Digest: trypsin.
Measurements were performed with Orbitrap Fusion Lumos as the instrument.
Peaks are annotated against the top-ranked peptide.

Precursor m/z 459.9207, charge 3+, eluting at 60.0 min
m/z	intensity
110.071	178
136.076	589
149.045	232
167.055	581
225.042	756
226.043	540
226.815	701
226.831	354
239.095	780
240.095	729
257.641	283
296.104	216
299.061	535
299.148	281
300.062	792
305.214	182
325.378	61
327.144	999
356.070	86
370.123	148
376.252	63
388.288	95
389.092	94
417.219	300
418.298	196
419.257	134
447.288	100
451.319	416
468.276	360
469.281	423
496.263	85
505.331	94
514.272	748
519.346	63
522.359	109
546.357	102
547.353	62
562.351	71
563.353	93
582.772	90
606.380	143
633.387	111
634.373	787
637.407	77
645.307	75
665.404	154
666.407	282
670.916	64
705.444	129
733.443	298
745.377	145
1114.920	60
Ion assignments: y5 (417.219) | y6 (514.272) | y6(2+) (257.641) | b1 (418.298) | b2 (505.331) | b3 (634.373) | b4 (733.443) | a3 (606.380) | a4 (705.444) | intact tag (305.214)
ID: [TMTpro]-LSEVMPGAGGR, almost certain
Elemental formula: C52[13C]7H101N15[15N]2O18S
Calculated monoisotopic mass: 1376.7407 Da
Backbone bonds with an ion: 6 of 10
Observed mass: 1376.740 Da